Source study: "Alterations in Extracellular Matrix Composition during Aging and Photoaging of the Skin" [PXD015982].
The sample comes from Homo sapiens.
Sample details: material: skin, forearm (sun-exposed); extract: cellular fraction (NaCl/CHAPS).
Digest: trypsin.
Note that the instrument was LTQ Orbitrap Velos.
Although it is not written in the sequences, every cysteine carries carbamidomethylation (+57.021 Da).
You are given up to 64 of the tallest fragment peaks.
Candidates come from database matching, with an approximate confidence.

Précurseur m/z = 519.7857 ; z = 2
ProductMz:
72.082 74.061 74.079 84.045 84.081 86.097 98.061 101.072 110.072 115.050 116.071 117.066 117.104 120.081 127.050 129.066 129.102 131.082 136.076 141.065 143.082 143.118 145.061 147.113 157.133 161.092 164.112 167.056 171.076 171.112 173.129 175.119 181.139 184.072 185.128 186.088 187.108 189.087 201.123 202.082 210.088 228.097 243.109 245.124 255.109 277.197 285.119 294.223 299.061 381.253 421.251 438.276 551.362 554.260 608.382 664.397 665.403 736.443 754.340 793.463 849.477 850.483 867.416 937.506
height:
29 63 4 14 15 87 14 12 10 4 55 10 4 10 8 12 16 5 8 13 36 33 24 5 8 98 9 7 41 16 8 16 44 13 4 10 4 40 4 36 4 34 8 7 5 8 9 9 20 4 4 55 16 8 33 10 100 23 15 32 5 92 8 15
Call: TSGGAGGLGSLR(+6) (secure, 99%)
Theoretical neutral mass: 1037.5561 Da; Intensity explained: 73%; Bond coverage: 10 of 11; Neutral mass: 1037.557 Da; Order not fixed by the main ion series: T1-S2
Annotated peaks: a1 (74.061); immonium L/I (86.097); internal-GA-CO (101.072); internal-GG (115.050); internal-SG-CO (117.066); internal-SG-H2O (127.050); internal-GA (129.066); internal-GL-CO (143.118); internal-SG (145.061); a2 (161.092); y1-NH3 (164.112); b2-H2O (171.076); internal-GL (171.112); internal-SL-CO (173.129); y1 (181.139); internal-SGG-H2O (184.072); internal-GGA (186.088); b2 (189.087); internal-SL (201.123); internal-SGG (202.082); b3-H2O (228.097); internal-GGAG (243.109); y2-NH3 (277.197); b4-H2O (285.119); y2 (294.223); y3 (381.253); y4-NH3 (421.251); y4 (438.276); y5 (551.362); y6 (608.382); y7 (665.403); y8 (736.443); y9 (793.463); y10 (850.483)